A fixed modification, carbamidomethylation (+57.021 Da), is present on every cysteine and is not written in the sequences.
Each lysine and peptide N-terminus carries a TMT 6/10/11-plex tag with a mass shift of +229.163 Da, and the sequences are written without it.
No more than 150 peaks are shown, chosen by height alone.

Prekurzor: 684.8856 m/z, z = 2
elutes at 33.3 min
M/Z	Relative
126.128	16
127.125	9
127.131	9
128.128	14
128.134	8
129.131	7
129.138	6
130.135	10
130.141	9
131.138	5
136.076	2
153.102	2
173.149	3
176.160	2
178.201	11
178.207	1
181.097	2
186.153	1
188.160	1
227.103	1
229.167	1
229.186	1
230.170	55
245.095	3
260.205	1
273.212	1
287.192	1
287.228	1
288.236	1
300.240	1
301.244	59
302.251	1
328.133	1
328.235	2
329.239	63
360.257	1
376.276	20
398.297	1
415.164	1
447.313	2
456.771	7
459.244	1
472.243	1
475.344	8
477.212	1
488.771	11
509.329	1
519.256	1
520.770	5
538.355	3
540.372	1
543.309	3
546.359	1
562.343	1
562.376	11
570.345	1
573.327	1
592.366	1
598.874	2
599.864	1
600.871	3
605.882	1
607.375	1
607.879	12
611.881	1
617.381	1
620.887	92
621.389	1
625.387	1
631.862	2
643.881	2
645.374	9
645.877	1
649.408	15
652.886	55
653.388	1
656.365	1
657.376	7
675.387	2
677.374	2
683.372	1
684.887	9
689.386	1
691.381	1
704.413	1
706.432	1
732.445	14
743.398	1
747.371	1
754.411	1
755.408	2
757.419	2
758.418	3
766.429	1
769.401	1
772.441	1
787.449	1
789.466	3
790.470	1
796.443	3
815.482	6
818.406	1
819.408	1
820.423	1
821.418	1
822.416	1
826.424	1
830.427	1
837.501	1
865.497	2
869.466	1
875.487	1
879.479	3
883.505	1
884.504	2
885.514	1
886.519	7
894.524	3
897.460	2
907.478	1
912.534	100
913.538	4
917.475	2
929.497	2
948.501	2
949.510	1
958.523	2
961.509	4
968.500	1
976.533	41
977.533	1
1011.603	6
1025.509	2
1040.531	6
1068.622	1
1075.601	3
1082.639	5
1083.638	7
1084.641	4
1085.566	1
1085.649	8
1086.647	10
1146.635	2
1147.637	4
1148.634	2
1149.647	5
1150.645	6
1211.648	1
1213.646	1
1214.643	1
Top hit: VPM(+15.99)M(+15.99)SSVK, 0.99
Theoretical neutral mass: 1367.7558 Da
Error: +0.6 ppm
Matched intensity: 52%
Cleavages seen: 7 of 7
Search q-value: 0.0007
Protein match: Plasma protease C1 inhibitor (Serping1, P97290)
Neutral mass: 1367.757 Da
Annotated peaks: b1 = 329.24; a1 = 301.24; precursor-CH4SO++ = 652.89; cleaved tag = 230.17; y7-CH4SO = 976.53; y1 = 376.28; tag reporter = 126.13; y4 = 649.41; tag reporter = 128.13; y5-CH4SO = 732.45; y3 = 562.38; y7-CH4SO++ = 488.77; tag reporter = 130.14; tag reporter = 127.13; tag reporter = 130.14; precursor++ = 684.89; tag reporter = 127.13; y2 = 475.34; tag reporter = 128.13; tag reporter = 129.13; tag reporter = 129.14; y7 = 1040.53; tag reporter = 131.14; y7++ = 520.77; y5 = 796.44; y6-CH4SO = 879.48; b7-CH4SO = 929.50; a2 = 398.30; b3-CH4SO = 509.33; y6++ = 472.24; b6-CH4SO = 830.43; b4-CH4SO = 656.37; precursor-CH4SO++ 13C = 653.39; y7-CH4SO 13C = 977.53; b5-CH4SO = 743.40; b3 = 573.33

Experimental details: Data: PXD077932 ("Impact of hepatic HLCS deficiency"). organism=Mus musculus. Conditions of this sample: run type: fraction series; material: liver; genotype: Hlcs floxed; time: 24 h fasted; tmt mix: eGFP-injected control and iCre-injected Hlcs liver knockout; fraction: 6. Proteolysis was carried out with trypsin. Instrument: Orbitrap Fusion Lumos; fragmentation: HCD.